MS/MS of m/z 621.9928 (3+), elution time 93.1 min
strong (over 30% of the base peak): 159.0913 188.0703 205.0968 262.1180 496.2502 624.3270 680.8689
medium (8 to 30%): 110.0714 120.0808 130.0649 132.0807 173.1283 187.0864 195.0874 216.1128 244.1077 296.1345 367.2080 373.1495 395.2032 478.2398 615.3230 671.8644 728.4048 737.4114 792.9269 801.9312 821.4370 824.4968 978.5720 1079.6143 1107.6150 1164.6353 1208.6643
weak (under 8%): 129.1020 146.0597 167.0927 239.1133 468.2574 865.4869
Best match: SIGHTPADARIQILEGW
P(correct): 0.90
Bonds covered: 7 of 16 | Protein: NAD(P)H dehydrogenase [quinone] 1 (NQO1, P15559) | Residues: 192-208 | Precursor neutral mass: 1862.957 Da | Residues the ladder does not order: S1-H4, P6-Q12
Peak annotations:
* 205.0968 = y1
* 262.1180 = y2
* 624.3270 = b12++
* 496.2502 = b5
* 159.0913 = imm W
* 680.8689 = b13++
* 395.2032 = b4
* 737.4114 = b14++
* 244.1077 = y2-H2O
* 792.9269 = b15-H2O++
* 296.1345 = int GHT
* 615.3230 = b12-H2O++
* 801.9312 = b15++
* 110.0714 = imm H
* 367.2080 = a4
* 478.2398 = b5-H2O
* 671.8644 = b13-H2O++
* 187.0864 = y1-H2O
* 173.1283 = a2
* 728.4048 = b14-H2O++
* 821.4370 = b16-H2O++
* 195.0874 = int GH
* 373.1495 = y3-H2O
* 239.1133 = int HT
* 167.0927 = int GH-CO
* 468.2574 = a5

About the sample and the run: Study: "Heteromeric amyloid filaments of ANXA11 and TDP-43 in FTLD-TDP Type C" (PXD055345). The sample was sourced from Homo sapiens. The protease here was chymotrypsin. The mass spectrometer used was Q Exactive Plus, with HCD as the fragmentation method.